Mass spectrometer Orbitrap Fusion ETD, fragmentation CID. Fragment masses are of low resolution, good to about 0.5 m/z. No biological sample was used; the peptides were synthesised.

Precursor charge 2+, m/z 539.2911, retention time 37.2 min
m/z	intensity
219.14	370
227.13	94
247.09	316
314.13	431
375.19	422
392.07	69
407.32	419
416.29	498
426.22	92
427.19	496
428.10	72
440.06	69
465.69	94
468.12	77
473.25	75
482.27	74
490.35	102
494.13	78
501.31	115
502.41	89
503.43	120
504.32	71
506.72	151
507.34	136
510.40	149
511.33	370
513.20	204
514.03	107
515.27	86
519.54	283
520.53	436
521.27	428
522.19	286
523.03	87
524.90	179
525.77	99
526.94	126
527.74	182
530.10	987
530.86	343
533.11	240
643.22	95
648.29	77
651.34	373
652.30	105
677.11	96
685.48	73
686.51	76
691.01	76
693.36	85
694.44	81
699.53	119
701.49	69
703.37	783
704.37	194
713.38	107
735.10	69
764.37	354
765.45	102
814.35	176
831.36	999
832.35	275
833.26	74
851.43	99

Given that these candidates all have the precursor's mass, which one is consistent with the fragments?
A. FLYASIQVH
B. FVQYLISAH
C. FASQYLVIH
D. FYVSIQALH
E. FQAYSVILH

FVQYLISAH, labeled B. The b and y ion matches total 1 for A, 12 for B, 2 for C, 2 for D and 2 for E.

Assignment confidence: near certain
Assignments: 227.13 y2 | 314.13 y3 | 427.19 y4 | 703.37 y6 | 831.36 y7 | 416.29 y7++ | 465.69 y8++ | 247.09 b2 | 375.19 b3 | 651.34 b5 | 764.37 b6 | 851.43 b7 | 685.48 y6-H2O | 814.35 y7-NH3 | 219.14 a2 | 530.10 p-H2O++ | 428.10 y4 isotope | 652.30 b5 isotope | 704.37 y6 isotope | 765.45 b6 isotope | 832.35 y7 isotope